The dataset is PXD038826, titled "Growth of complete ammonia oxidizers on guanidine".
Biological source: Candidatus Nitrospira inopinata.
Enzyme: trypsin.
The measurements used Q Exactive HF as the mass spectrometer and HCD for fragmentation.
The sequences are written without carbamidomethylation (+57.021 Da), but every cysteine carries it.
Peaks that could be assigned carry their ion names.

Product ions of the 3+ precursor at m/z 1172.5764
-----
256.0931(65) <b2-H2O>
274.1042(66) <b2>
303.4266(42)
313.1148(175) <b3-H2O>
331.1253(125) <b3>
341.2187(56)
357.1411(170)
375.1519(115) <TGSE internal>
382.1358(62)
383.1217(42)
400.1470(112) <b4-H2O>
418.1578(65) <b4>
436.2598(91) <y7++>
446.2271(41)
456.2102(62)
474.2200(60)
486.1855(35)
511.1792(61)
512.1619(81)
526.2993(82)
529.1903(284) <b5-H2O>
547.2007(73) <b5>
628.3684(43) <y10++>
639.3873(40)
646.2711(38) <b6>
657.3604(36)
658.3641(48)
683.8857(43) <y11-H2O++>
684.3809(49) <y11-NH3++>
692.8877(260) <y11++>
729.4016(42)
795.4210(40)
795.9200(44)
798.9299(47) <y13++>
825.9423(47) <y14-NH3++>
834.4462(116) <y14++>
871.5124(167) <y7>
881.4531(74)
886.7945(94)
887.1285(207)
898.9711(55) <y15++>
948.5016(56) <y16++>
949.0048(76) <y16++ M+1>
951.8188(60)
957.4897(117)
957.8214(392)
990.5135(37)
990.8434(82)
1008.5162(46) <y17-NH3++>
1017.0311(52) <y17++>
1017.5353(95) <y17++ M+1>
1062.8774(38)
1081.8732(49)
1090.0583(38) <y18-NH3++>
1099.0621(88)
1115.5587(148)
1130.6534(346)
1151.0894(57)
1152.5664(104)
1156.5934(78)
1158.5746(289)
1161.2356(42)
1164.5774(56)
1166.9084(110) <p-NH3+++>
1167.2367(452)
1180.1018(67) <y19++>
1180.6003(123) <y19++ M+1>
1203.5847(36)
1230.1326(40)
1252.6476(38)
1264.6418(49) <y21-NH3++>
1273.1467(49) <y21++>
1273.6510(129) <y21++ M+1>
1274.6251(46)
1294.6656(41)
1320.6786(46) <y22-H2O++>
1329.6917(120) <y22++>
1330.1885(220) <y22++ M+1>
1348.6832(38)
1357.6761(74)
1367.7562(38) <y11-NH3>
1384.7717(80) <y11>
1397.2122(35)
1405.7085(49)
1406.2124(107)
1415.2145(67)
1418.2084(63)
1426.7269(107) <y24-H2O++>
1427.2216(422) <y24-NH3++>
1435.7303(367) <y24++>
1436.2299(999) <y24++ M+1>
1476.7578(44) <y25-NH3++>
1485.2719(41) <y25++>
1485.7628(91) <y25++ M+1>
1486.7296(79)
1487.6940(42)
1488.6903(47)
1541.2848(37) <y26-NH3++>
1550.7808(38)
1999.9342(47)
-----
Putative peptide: (carb)-ETGSEVPDLSVYYHVEAPDERLDELANRLR
Match probability: 85%
Other possibilities: other (15%)
Mods: carbamylation on the N-terminus | Matched intensity: 54% | Bonds covered: 16 of 29 | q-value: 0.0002 | Protein: Serine protease (NITINOP_1488, A0A0S4KRT8) | Protein positions: 87-116 | Precursor neutral mass: 3514.707 Da | Order not fixed by the main ion series: E1-T2, P7-D8, S10-V11, P18-D19, R21-D23, E24-R30